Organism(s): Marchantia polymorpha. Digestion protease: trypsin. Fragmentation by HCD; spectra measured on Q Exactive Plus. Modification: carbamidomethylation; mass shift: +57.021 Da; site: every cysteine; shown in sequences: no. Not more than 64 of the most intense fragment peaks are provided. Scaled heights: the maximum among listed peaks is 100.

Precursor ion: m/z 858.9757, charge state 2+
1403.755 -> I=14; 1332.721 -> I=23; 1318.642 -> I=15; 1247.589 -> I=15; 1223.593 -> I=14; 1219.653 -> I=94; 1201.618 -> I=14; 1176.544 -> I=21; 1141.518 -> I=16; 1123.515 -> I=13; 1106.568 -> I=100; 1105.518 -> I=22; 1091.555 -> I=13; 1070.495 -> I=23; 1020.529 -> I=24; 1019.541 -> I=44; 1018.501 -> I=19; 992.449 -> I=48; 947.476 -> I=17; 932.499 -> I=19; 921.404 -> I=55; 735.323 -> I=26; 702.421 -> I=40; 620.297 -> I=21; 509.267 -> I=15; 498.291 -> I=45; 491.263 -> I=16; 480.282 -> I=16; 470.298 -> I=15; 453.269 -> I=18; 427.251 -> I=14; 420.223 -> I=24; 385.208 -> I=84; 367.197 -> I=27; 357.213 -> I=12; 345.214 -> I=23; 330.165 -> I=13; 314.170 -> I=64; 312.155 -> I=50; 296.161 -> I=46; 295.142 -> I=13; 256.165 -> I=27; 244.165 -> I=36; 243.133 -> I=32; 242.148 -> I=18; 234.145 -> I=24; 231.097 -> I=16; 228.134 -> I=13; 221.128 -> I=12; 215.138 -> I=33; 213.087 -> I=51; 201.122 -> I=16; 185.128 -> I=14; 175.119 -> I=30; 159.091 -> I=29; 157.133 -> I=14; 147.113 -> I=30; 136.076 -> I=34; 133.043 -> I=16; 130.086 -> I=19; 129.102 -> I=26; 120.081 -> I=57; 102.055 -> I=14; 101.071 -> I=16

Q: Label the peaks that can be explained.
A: {"y1+": 147.11, "y2+": 244.17, "y3+": 345.21, "y6+": 702.42, "y8+": 932.50, "y9+": 1019.54, "y10+": 1106.57, "y11+": 1219.65, "y12+": 1332.72, "b2+": 243.13, "b3+": 314.17, "b4+": 385.21, "b5+": 498.29, "y1-H2O+": 129.10, "y1-NH3+": 130.09, "b3-H2O+": 296.16, "b4-H2O+": 367.20, "b5-H2O+": 480.28, "a1+": 102.06, "a2+": 215.14, "a4+": 357.21, "a5+": 470.30, "int LA-CO": 157.13, "int LA": 185.13, "int LS": 201.12, "int LAA": 256.17, "Imm-F": 120.08}

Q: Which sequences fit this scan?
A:
1. ELAAILSSTEPFLTPK, 99%
Probably co-isolated: ETVPGGPTVACSTAAAIAWDEAWSK, 3+, precursor 859.07. Ions: b2+ 231.10, y2+ 234.15, b3+ 330.17, y3+ 420.22, y4+ 491.26, y7+ 921.40, y8+ 992.45, y12+ 1318.64